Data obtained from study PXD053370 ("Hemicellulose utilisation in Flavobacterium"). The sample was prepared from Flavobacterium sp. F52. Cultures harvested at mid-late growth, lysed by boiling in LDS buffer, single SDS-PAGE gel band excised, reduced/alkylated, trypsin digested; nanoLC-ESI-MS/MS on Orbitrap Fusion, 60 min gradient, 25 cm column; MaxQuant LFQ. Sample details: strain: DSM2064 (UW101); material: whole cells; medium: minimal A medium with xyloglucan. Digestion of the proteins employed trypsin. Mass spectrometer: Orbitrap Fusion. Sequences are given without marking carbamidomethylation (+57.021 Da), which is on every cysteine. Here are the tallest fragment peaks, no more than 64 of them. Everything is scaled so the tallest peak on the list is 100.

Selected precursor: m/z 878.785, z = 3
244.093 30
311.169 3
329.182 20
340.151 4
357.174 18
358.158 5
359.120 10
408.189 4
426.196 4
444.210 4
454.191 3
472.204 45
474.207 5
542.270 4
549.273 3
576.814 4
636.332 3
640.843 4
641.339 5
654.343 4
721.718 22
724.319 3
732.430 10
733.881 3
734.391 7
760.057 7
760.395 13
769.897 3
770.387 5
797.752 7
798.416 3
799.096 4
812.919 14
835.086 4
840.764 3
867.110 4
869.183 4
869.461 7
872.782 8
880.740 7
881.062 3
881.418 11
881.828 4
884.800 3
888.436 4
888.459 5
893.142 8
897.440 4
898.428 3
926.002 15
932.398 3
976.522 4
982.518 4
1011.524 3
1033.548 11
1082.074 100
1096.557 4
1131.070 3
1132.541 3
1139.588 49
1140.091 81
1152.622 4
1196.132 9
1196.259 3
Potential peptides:
1. GGEIDPNTLISAWQGISYGIESAKK 0.99
PTMs: none
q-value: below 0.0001
Order not fixed by the main ion series: S11-A12, G15-I16, S17-Y18, G19-K25
Fragment assignments: [(732.430, "y7"), (982.518, "y9"), (1152.622, "y11"), (576.814, "y11++"), (640.843, "y12++"), (733.881, "y13++"), (812.919, "y15++"), (869.461, "y16++"), (926.002, "y17++"), (976.522, "y18++"), (1033.548, "y19++"), (1082.074, "y20++"), (1139.588, "y21++"), (1196.132, "y22++"), (797.752, "y22+++"), (840.764, "y23+++"), (244.093, "b3"), (357.174, "b4"), (472.204, "b5"), (897.440, "b9"), (760.395, "y14-H2O++"), (1131.070, "y21-NH3++"), (454.191, "b5-H2O"), (329.182, "a4"), (444.210, "a5"), (872.782, "precursor-H2O+++"), (340.151, "int(EID-H2O)"), (358.158, "int(EID)"), (641.339, "y12++ 13C"), (1140.091, "y21++ 13C")]